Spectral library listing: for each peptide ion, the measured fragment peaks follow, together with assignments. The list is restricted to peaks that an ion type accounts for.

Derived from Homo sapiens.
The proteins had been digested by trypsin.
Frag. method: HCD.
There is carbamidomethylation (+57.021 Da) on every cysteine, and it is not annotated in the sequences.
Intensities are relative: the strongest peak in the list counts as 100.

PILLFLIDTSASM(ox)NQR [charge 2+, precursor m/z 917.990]
120.081 17 immonium F
175.119 13 y1
183.149 77 a2
211.144 83 b2
227.175 8 internal IL
324.228 100 b3
374.247 14 internal LLF
409.321 26 a4
437.314 45 b4
556.388 14 a5
566.364 16 b5-H2O
584.384 47 b5
697.461 53 b6
809.366 13 y7
910.407 28 y8
961.440 32 y9-CH4SO
1025.432 45 y9
1074.512 29 y10-CH4SO
1138.508 42 y10
1187.606 26 y11-CH4SO
1251.602 40 y11
1334.677 13 y12-CH4SO
1398.662 27 y12
1399.664 27 y12+i
1511.761 9 y13
Confidence in the match: 0.99

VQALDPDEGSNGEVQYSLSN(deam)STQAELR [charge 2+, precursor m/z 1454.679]
175.119 12 y1
213.087 10 internal DP
228.134 72 b2
288.203 21 y2
299.171 100 b3
342.130 13 internal PDE
417.244 18 y3
488.279 13 y4
527.280 14 b5
616.340 14 y5
804.419 51 y7
919.445 17 y8
1006.480 96 y9
1119.569 19 y10
1183.035 20 y22-NH3(2+)
1191.544 78 y22(2+)
1206.588 85 y11
1369.656 63 y12
1497.717 51 y13
1596.797 19 y14
Confidence in the match: 0.99